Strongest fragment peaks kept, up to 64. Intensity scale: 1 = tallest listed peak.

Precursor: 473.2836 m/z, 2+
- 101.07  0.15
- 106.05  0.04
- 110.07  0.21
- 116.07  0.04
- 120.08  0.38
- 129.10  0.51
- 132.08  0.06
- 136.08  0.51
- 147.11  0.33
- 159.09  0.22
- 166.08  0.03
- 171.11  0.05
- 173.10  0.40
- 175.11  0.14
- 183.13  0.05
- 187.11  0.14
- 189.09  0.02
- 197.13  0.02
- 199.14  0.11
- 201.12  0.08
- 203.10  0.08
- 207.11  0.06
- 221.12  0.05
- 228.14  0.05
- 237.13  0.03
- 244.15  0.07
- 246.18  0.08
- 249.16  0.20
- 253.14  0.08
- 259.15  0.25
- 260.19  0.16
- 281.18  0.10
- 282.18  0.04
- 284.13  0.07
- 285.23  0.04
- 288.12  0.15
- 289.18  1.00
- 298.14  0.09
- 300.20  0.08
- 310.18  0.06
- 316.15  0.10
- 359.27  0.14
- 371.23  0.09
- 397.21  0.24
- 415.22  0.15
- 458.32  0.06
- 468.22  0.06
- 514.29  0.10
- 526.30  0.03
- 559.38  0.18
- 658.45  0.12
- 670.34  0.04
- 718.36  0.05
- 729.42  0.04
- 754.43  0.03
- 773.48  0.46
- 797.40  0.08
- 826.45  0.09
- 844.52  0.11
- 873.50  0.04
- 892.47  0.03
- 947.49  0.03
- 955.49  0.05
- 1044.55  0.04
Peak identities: 147.11 is y1 +K, 359.27 is y3 +VL, 559.38 is y5 +TV, 658.45 is y6 +V, 773.48 is y7 +D, 844.52 is y8 +A, 288.12 is b3 +TAD
Shortlist:
1) TADVTVVLK (99%)
PTMs: none
Theoretical neutral mass: 944.5542 Da
Explained intensity: 17%
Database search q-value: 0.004
Measured neutral mass: 944.553 Da
Residues the ladder does not order: T5-V6, V7-L8

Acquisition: Proteins were subjected to digestion with trypsin.